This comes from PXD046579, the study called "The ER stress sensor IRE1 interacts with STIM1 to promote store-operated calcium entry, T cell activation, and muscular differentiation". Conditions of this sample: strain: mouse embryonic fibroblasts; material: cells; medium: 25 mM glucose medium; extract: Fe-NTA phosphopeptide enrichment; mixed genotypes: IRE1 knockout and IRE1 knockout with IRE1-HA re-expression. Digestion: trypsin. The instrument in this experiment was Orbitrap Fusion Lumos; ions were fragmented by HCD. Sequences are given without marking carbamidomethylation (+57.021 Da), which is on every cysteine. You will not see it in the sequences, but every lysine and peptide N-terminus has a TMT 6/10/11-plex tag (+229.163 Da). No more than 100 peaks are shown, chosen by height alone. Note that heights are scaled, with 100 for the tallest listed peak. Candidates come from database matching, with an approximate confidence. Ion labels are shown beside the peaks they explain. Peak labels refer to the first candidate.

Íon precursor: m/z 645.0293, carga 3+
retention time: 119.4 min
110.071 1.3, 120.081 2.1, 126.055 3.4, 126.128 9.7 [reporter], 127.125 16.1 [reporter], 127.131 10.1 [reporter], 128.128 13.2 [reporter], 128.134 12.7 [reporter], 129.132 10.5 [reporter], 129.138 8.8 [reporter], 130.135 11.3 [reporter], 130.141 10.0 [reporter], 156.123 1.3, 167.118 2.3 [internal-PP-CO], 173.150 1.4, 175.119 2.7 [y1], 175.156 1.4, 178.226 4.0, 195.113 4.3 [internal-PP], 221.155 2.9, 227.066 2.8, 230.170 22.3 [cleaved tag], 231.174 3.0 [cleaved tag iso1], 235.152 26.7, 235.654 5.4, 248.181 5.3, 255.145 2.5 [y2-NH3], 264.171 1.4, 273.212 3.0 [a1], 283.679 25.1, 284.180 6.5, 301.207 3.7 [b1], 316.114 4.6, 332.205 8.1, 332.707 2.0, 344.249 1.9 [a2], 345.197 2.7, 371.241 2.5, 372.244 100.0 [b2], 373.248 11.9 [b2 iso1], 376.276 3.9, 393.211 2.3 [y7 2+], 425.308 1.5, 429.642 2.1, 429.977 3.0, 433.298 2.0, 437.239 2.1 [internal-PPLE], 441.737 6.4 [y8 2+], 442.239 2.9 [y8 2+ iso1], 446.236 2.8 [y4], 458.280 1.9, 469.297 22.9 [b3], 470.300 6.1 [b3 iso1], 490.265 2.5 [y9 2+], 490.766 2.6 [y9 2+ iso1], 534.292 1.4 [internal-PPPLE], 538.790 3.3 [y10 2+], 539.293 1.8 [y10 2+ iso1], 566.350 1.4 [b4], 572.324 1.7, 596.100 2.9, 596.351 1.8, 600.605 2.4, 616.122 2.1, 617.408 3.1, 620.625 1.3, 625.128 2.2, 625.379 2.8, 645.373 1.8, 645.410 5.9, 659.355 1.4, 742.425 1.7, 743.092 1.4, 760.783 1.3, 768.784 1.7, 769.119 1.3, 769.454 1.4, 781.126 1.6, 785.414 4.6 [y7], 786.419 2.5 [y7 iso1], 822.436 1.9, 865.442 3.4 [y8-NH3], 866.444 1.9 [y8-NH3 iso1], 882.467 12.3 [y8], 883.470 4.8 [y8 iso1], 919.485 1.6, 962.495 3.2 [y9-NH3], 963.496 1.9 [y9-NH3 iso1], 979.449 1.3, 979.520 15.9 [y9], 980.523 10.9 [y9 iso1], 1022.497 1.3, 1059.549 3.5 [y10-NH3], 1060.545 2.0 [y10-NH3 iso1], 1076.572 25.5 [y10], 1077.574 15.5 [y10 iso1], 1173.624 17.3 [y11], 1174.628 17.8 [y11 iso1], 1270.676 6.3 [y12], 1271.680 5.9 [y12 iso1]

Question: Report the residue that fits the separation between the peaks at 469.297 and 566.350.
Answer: The gap is 97.053, which matches proline (P), residue mass 97.053.

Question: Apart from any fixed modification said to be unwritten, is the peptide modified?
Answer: Negative.

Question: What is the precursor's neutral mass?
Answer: 1932.066 Da, from (m/z − 1.00728) × 3.

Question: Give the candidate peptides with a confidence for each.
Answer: {"AAPPPPPPPPPLESSPR": "almost certain, 99%"}

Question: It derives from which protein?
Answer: E3 ubiquitin-protein ligase UBR4 (Ubr4, A2AN08), residues 606 to 622.

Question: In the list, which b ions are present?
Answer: b1, b2, b3 and b4.